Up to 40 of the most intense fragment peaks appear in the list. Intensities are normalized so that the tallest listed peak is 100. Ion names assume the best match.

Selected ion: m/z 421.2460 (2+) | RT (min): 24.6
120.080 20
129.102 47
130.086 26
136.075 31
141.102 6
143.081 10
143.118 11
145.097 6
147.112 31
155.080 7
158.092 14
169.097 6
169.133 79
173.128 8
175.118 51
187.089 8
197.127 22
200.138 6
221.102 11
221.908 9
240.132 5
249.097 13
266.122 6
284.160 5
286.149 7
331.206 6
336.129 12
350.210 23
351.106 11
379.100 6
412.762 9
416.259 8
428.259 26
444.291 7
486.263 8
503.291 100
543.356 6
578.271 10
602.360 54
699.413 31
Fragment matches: int(AP-CO) = 141.102, b2 = 143.081, y1-NH3 = 158.092, int(AP) = 169.097, int(PV-CO) = 169.133, y1 = 175.118, int(PV) = 197.127, b3 = 240.132, int(PVS) = 284.160, y2-NH3 = 286.149, y6(2+) = 350.210, y3 = 416.259, y4-NH3 = 486.263, y4 = 503.291, y5 = 602.360, y6 = 699.413
First choice: AAPVSIQR [more likely than not] or AAPVSLQR [less likely]
I/L variants: identical fragment masses.

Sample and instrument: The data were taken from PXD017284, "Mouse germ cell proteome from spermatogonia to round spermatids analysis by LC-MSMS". Derived from Mus musculus. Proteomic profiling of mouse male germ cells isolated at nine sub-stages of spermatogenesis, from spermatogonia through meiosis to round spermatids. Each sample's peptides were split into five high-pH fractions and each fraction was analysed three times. Experimental condition: material: male germ cells; fraction: fraction 3. Proteolysis: trypsin. Fragment spectra were generated by HCD and measured on Q Exactive HF.